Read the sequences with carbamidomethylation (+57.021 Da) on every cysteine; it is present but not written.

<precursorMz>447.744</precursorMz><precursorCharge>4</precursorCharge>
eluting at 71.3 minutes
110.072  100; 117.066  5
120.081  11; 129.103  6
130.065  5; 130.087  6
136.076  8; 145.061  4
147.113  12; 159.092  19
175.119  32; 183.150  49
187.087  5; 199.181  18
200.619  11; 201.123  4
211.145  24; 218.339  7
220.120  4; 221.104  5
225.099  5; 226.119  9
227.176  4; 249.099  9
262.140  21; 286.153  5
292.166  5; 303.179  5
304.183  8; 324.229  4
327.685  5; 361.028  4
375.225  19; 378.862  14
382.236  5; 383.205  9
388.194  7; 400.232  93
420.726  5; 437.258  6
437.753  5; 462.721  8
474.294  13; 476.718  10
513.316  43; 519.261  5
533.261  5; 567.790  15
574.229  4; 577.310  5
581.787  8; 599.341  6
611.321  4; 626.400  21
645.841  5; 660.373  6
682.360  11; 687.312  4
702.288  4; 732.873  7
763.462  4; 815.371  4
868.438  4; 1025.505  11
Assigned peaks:
m/z 175.119: y(1)+
m/z 303.179: y(2)+
m/z 400.232: y(3)+
m/z 200.619: y(3)++
m/z 513.316: y(4)+
m/z 626.400: y(5)+
m/z 763.462: y(6)+
m/z 382.236: y(6)++
m/z 577.310: y(9)++
m/z 645.841: y(10)++
m/z 732.873: y(12)++
m/z 211.145: b(2)+
m/z 324.229: b(3)+
m/z 1025.505: b(9)+
m/z 581.787: b(10)++
m/z 388.194: b(10)+++
m/z 286.153: y(2)-NH3+
m/z 383.205: y(3)-NH3+
m/z 437.753: y(7)-NH3++
m/z 183.150: a(2)+
m/z 199.181: int. LL-CO
m/z 201.123: int. LS
m/z 225.099: int. SH
m/z 226.119: int. PQ
m/z 227.176: int. LL
m/z 110.072: immonium H
m/z 120.081: immonium F
Peptide matches:
1. PLLSSHFDQHLLPQR, probability 0.99
Formula: C81H126N24O22; Theoretical neutral mass: 1786.9479 Da; Intensity explained: 64%; Backbone bonds with an ion: 10 of 14; Taxon: Homo sapiens; Neutral mass: 1786.947 Da; Order not shown by the fragments: P1-L2, F7-Q9

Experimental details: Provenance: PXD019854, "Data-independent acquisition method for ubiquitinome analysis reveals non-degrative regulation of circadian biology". Material from Homo sapiens was analysed. Recorded for this sample: strain: U2OS; material: cells; treatment: MG132 (proteasome inhibitor); dose: 10 µM; time: 4 h; medium: DMEM with 10% fetal bovine serum; extract: diGly (K-ε-GG) antibody enrichment; fraction: pool P1. Digested with trypsin. Spectra were recorded on Q Exactive using HCD fragmentation.